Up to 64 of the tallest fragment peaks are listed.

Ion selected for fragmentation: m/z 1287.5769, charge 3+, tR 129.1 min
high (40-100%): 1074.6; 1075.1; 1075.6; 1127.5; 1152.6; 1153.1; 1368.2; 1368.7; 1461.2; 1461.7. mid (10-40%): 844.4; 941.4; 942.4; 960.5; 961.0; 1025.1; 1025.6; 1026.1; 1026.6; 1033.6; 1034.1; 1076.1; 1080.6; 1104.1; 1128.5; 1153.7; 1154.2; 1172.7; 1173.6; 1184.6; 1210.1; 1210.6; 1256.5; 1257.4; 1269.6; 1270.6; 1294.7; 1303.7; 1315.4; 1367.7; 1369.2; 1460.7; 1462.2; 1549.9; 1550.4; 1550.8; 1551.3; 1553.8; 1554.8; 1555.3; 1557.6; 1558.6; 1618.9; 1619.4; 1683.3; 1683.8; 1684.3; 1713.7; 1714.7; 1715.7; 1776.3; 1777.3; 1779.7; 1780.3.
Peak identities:
  941.4 y8
  942.4 y8 isotope
  960.5 b11++
  1025.1 b12++
  1074.6 b13++
  1080.6 b7
  1127.5 y10
  1128.5 y10 isotope
  1152.6 b15++
  1210.1 b16++
  1256.5 y11
  1257.4 y11 isotope
  1367.7 b19++
  1460.7 b21++
  1553.8 b23++
  1557.6 y14
  1558.6 y14 isotope
  1713.7 y16
Possible sequences:
#1 [iTRAQ8plex]-EDM[Oxidation]AALEK[iTRAQ8plex]DYEEVGVDSVEGEGEEEGEEY: fairly confident
Chemical formula: C148[13C]14H246N36[15N]2O68S; Precursor mass error: -0.1 ppm; Share of listed intensity explained: 30%; Bonds covered: 10 of 28; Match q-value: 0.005; Measured neutral mass: 3859.709 Da

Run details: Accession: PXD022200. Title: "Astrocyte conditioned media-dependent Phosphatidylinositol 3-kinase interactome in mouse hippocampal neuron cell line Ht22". Derived from Mus musculus. Light formalin crosslinking, p85 PI3K immunoprecipitation, urea denaturation, TCEP/4-vinylpyridine, trypsin digest, iTRAQ 8plex, pooled; C18 pH 2 cleanup plus high-pH RP fractions; 260-min nano-LC C18, Orbitrap Fusion SPS-MS3 reporter quantification. The sample: strain: Ht22; material: cells; extract: PI3K p85 immunoprecipitate; mixed channels: astrocyte conditioned media x3, cell-free media x3, blocking-peptide negative control. The enzyme used for digestion was trypsin. Mass spectrometer: Orbitrap Fusion. Fragmentation method: CID. Fragments were measured at unit resolution, so match them within 0.5 m/z.